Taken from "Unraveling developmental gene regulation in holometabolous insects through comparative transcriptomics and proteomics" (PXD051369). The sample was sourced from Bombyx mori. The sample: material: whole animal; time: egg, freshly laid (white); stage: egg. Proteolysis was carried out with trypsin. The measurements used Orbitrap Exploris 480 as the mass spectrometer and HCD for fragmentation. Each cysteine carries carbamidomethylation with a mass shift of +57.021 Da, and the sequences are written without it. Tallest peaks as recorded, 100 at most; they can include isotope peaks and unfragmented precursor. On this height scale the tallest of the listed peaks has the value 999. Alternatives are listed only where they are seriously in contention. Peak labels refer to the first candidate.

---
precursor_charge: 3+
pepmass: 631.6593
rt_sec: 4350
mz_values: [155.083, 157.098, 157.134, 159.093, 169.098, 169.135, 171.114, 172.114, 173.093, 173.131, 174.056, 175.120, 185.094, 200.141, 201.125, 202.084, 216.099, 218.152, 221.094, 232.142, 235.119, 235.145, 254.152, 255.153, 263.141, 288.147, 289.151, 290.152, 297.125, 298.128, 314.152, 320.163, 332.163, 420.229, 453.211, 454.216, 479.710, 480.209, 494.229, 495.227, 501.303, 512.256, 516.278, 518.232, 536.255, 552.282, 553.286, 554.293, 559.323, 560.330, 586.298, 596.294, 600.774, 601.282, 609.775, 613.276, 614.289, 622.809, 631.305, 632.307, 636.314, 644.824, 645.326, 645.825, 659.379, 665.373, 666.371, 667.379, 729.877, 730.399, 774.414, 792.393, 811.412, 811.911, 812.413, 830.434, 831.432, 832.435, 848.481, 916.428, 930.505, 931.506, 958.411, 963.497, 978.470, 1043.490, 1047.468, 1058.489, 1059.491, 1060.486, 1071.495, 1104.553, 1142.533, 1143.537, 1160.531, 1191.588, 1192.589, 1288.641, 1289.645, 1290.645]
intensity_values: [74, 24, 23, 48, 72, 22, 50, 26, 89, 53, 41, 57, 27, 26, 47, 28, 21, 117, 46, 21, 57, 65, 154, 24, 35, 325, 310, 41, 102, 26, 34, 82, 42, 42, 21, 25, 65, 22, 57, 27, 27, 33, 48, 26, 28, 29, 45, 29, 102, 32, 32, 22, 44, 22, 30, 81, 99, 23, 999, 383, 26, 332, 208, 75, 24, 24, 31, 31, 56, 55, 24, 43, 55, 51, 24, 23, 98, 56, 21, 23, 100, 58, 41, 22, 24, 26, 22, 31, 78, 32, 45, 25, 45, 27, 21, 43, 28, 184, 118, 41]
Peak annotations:
- 218.152: y2
- 1104.553: y9
- 1191.588: y10
- 596.294: y10^2+
- 1288.641: y11
- 644.824: y11^2+
- 729.877: y13^2+
- 811.412: y14^2+
- 173.093: b2
- 200.141: y2-H2O
- 201.125: y2-NH3
- 636.314: y11-NH3^2+
- 155.083: b2-H2O
- 254.152: b3-H2O
- 320.163: internal-VYG
- 255.153: b3-H2O M+1
- 645.326: y11^2+ M+1
- 645.825: y11^2+ M+2
- 811.911: y14^2+ M+1
- 812.413: y14^2+ M+2
- 1192.589: y10 M+1
- 1289.645: y11 M+1
- 1290.645: y11 M+2
Call: ATVYGIPSCVDRENIAK 0.99
Formula: C81H133N23O27S
Bond coverage: 7 of 16
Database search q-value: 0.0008
Protein match: E1 ubiquitin-activating enzyme (A0A8R2AJ07)
Protein positions: 764-780
Organism: Bombyx mori
Order not shown by the fragments: A1-T2, G5-I6, C9-I15, A16-K17